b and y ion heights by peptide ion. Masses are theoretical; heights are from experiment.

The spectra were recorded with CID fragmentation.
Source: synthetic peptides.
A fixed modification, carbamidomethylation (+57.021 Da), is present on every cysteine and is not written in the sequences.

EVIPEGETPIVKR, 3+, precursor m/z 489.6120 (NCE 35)
175.119|2 "y1"; 229.118|15 "b2"; 258.187|1 "y4²⁺"; 303.214|1 "y2"; 306.713|6 "y5²⁺"; 342.202|13 "b3"; 357.237|23 "y6²⁺"; 402.282|1 "y3"; 439.255|1 "b4"; 450.269|26 "y8²⁺"
514.790|14 "y9²⁺"; 563.317|999 "y10²⁺"; 568.298|1 "b5"; 612.419|2 "y5"; 619.859|56 "y11²⁺"; 669.393|3 "y12²⁺"; 754.362|1 "b7"; 842.509|1 "y7"; 855.409|1 "b8"

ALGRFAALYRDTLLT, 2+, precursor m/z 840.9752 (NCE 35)
242.150|3 "b3"; 344.200|13 "b7²⁺"; 346.234|25 "y3"; 398.251|76 "b4"; 441.240|8 "y7²⁺"; 447.281|12 "y4"; 482.274|12 "b9²⁺"; 533.301|9 "y9²⁺"; 545.319|29 "b5"; 560.325|92 "b10²⁺"
562.308|20 "y5"; 568.819|41 "y10²⁺"; 616.357|53 "b6"; 617.838|999 "b11²⁺"; 642.353|27 "y11²⁺"; 668.362|82 "b12²⁺"; 687.394|81 "b7"; 718.409|85 "y6"; 720.404|47 "y12²⁺"; 724.904|216 "b13²⁺"
748.915|88 "y13²⁺"; 781.446|939 "b14²⁺"; 800.478|219 "b8"; 805.457|84 "y14²⁺"; 881.473|67 "y7"; 963.541|110 "b9"; 994.557|66 "y8"; 1065.594|76 "y9"; 1119.642|36 "b10"; 1136.631|87 "y10"
1234.669|8 "b11"; 1283.699|166 "y11"; 1335.717|52 "b12"; 1439.801|1 "y12"; 1448.801|24 "b13"; 1496.822|2 "y13"

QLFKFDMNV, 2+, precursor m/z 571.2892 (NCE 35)
232.129|359 "y2"; 242.150|220 "b2"; 259.160|10 "b4²⁺"; 363.170|235 "y3"; 389.218|143 "b3"; 390.208|34 "b6²⁺"; 450.718|129 "y7²⁺"; 455.728|36 "b7²⁺"; 478.197|214 "y4"; 507.260|107 "y8²⁺"
512.750|999 "b8²⁺"; 517.313|65 "b4"; 625.265|436 "y5"; 664.382|137 "b5"; 753.360|425 "y6"; 779.409|80 "b6"; 900.428|776 "y7"; 910.449|253 "b7"; 1013.512|56 "y8"; 1024.492|52 "b8"

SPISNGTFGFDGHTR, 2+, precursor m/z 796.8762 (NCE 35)
276.167|106 "y2"; 298.176|117 "b3"; 385.208|92 "b4"; 395.186|19 "y7²⁺"; 413.226|60 "y3"; 470.247|744 "y4"; 499.251|94 "b5"; 519.244|45 "y9²⁺"; 547.754|52 "y10²⁺"; 556.273|81 "b6"
585.274|391 "y5"; 604.776|110 "y11²⁺"; 648.292|546 "y12²⁺"; 657.320|104 "b7"; 659.297|60 "b13²⁺"; 704.834|999 "y13²⁺"; 709.820|60 "b14²⁺"; 732.342|431 "y6"; 753.360|431 "y14²⁺"; 789.364|905 "y7"
804.389|15 "b8"; 861.410|56 "b9"; 936.432|769 "y8"; 1008.479|57 "b10"; 1037.480|258 "y9"; 1094.501|542 "y10"; 1123.505|305 "b11"; 1180.527|32 "b12"; 1208.544|306 "y11"; 1295.576|573 "y12"
1317.586|93 "b13"; 1408.660|82 "y13"; 1418.634|97 "b14"

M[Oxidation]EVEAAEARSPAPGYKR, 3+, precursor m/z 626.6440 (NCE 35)
175.119|1 "y1"; 262.153|4 "y4²⁺"; 277.085|107 "b2"; 303.214|7 "y2"; 310.679|38 "y5²⁺"; 346.198|15 "y6²⁺"; 376.154|195 "b3"; 394.724|19 "y7²⁺"; 438.240|18 "y8²⁺"; 466.277|14 "y3"
502.229|47 "b9²⁺"; 505.196|62 "b4"; 516.291|38 "y9²⁺"; 523.299|19 "y4"; 545.745|49 "b10²⁺"; 551.809|175 "y10²⁺"; 576.233|41 "b5"; 594.272|45 "b11²⁺"; 616.331|130 "y11²⁺"; 620.352|147 "y5"
647.271|14 "b6"; 651.849|223 "y12²⁺"; 678.317|20 "b13²⁺"; 687.368|363 "y13²⁺"; 691.389|14 "y6"; 751.889|999 "y14²⁺"; 776.313|30 "b7"; 788.359|61 "b15²⁺"; 788.441|61 "y7"; 801.423|844 "y15²⁺"
847.350|9 "b8"; 852.406|17 "b16²⁺"; 865.945|114 "y16²⁺"; 875.473|38 "y8"; 1003.451|9 "b9"; 1031.574|2 "y9"; 1090.483|14 "b10"; 1102.612|1 "y10"; 1258.573|9 "b12"; 1575.711|1 "b15"

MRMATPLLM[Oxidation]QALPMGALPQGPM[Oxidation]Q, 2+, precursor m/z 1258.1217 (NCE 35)
391.165|22 "y3"; 419.189|5 "b3"; 448.186|62 "y4"; 490.226|13 "b4"; 576.245|12 "y5"; 591.274|70 "b5"; 673.297|632 "y6"; 687.359|3 "b12²⁺"; 688.327|3 "b6"; 735.885|2 "b13²⁺"
786.381|94 "y7"; 801.405|35 "b14²⁺"; 801.411|35 "b7"; 829.916|1 "b15²⁺"; 857.419|7 "y8"; 865.435|5 "b16²⁺"; 914.440|111 "y9"; 914.495|111 "b8"; 970.503|6 "b18²⁺"; 1034.532|6 "b19²⁺"
1045.480|16 "y10"; 1061.530|80 "b9"; 1111.569|3 "b21²⁺"; 1142.533|875 "y11"; 1185.087|83 "b22²⁺"; 1189.589|61 "b10"; 1192.601|22 "y22²⁺"; 1255.617|1 "y12"; 1260.626|10 "b11"; 1326.654|24 "y13"
1373.710|999 "b12"; 1454.713|31 "y14"; 1470.763|9 "b13"; 1601.748|94 "y15"; 1601.803|94 "b14"; 1658.825|20 "b15"; 1714.833|11 "y16"; 1729.862|83 "b16"; 1827.917|4 "y17"; 1842.946|514 "b17"
1924.969|52 "y18"; 1939.999|5 "b18"

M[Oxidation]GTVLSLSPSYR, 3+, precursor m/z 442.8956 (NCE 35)
175.119|33 "y1"; 205.064|14 "b2"; 213.111|14 "y3²⁺"; 261.637|754 "y4²⁺"; 305.153|288 "y5²⁺"; 306.112|113 "b3"; 338.182|21 "y2"; 361.695|88 "y6²⁺"; 405.180|70 "b4"; 405.211|70 "y7²⁺"
425.214|310 "y3"; 461.753|19 "y8²⁺"; 511.287|7 "y9²⁺"; 518.264|35 "b5"; 522.267|999 "y4"; 590.322|7 "y11²⁺"; 605.296|66 "b6"; 609.299|250 "y5"; 718.380|85 "b7"; 722.383|12 "y6"
805.412|58 "b8"; 809.415|12 "y7"

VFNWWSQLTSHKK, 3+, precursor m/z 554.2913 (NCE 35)
206.637|1 "y3²⁺"; 247.144|70 "b2"; 250.153|1 "y4²⁺"; 275.208|5 "y2"; 300.677|7 "y5²⁺"; 357.219|4 "y6²⁺"; 361.187|20 "b3"; 412.267|5 "y3"; 421.248|6 "y7²⁺"; 464.764|32 "y8²⁺"
499.299|14 "y4"; 547.266|21 "b4"; 557.804|2 "y9²⁺"; 600.346|11 "y5"; 650.844|147 "y10²⁺"; 707.865|999 "y11²⁺"; 713.430|18 "y6"; 733.346|7 "b5"; 757.881|7 "b12²⁺"; 781.399|236 "y12²⁺"
820.378|2 "b6"; 841.489|3 "y7"; 928.521|5 "y8"; 948.436|2 "b7"; 1061.520|1 "b8"; 1114.600|2 "y9"; 1162.568|1 "b9"; 1386.659|1 "b11"